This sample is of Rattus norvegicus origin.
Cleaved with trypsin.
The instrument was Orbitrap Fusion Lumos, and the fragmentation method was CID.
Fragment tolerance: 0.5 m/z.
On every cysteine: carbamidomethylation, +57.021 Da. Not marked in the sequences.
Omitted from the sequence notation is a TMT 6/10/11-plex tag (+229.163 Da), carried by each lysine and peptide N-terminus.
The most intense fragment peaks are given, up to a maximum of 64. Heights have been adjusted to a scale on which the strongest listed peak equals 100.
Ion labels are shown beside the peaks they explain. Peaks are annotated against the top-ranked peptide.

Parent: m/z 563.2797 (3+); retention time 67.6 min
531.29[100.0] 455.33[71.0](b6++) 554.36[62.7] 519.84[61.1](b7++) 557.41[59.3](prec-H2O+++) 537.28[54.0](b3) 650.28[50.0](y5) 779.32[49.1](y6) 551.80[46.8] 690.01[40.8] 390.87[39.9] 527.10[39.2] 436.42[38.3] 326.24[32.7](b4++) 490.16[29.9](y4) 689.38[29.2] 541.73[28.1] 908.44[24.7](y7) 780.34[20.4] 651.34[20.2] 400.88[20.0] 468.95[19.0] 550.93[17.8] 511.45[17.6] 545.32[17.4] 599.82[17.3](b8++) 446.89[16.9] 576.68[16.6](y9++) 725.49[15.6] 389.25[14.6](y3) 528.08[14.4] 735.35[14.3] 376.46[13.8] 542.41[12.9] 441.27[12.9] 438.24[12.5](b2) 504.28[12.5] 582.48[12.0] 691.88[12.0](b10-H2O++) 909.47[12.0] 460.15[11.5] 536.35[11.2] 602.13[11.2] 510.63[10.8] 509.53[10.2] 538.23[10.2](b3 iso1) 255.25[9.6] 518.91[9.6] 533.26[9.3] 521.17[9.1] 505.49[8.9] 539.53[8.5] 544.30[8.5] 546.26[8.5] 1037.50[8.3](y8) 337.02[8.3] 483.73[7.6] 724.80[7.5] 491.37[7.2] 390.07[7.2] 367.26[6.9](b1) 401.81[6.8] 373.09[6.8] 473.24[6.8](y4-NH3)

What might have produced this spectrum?
  HAVNEEECTTLR [0.99]

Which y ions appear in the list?
y3, y4, y5, y6, y7, y8 and y9.

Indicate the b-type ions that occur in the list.
b1, b2, b3, b4, b6, b7 and b8.